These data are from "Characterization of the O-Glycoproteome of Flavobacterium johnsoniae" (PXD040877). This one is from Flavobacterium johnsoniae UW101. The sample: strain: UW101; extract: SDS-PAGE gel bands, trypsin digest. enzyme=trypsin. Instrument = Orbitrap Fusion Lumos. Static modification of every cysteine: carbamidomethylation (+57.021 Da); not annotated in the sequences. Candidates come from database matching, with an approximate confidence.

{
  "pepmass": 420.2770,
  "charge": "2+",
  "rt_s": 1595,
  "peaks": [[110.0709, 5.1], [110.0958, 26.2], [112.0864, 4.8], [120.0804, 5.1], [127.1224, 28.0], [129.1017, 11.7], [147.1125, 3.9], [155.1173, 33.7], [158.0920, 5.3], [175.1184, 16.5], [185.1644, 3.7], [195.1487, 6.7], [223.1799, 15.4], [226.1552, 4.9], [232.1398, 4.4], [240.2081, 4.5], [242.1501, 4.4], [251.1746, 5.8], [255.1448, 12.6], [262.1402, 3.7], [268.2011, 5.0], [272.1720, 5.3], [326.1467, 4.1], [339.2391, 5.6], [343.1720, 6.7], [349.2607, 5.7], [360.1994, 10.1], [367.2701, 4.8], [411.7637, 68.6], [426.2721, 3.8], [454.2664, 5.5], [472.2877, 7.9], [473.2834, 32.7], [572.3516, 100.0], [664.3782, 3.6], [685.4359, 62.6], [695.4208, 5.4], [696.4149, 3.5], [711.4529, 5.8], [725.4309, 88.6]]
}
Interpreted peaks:
y5	572.3516
precursor-NH3++	411.7637
y6	685.4359
b1	155.1173
y4	473.2834
a1	127.1224
y1	175.1184
y3	360.1994
y3-NH3	343.1720
b2-NH3	251.1746
b3-H2O	349.2607
y1-NH3	158.0920
b2	268.2011
imm R-NH3	112.0864
b3	367.2701
a2	240.2081
y2	232.1398
internal IQ	242.1501
Proposed peptide: (+26)-KLVIQGR
Reliability: fairly high
Mods: an acetaldehyde adduct on the N-terminus; Bond coverage: 6 of 6; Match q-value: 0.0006; Precursor neutral mass: 838.539 Da; Order taken from the database: none